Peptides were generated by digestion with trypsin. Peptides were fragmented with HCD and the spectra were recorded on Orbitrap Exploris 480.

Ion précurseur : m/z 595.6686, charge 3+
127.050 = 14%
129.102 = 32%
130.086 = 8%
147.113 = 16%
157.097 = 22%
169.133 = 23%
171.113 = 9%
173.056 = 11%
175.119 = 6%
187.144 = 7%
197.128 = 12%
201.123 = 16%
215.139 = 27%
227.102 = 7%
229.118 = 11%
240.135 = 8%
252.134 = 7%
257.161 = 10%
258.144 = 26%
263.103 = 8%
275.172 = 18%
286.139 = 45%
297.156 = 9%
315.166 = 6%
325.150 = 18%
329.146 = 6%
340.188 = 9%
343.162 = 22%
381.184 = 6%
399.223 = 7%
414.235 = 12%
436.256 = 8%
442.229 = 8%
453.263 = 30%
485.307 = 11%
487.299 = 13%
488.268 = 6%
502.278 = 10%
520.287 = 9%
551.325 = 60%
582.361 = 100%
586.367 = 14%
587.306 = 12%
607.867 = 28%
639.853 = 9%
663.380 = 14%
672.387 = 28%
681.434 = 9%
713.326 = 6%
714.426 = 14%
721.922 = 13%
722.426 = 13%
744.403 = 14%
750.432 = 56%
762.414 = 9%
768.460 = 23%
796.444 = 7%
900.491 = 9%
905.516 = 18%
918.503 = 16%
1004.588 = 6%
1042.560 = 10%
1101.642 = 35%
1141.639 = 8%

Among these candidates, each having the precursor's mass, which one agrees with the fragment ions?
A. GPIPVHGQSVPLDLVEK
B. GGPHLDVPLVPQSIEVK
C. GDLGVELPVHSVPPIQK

Final answer: C, GDLGVELPVHSVPPIQK. Matches among the b and y ions: 1 for A, 1 for B and 19 for C.

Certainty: firm
Fragment ions:
- y1-H2O, 129.102
- y1-NH3, 130.086
- y1, 147.113
- internal-GV, 157.097
- internal-PV-CO, 169.133
- internal-LG, 171.113
- b2, 173.056
- internal-PV, 197.128
- internal-DL-CO, 201.123
- internal-DL, 229.118
- y2-H2O, 257.161
- a3, 258.144
- y2, 275.172
- b3, 286.139
- a4, 315.166
- b4-H2O, 325.150
- internal-ELP, 340.188
- b4, 343.162
- internal-LGVE, 399.223
- a5, 414.235
- internal-PPIQ, 436.256
- b5, 442.229
- y8^2, 453.263
- y4, 485.307
- internal-PVHSV, 520.287
- y10^2, 551.325
- y5, 582.361
- y11^2, 607.867
- y12-H2O^2, 663.380
- y12^2, 672.387
- y6, 681.434
- y13^2, 721.922
- y13^2+i, 722.426
- y14^2, 750.432
- y7, 768.460
- y8, 905.516
- y9, 1004.588
- y10, 1101.642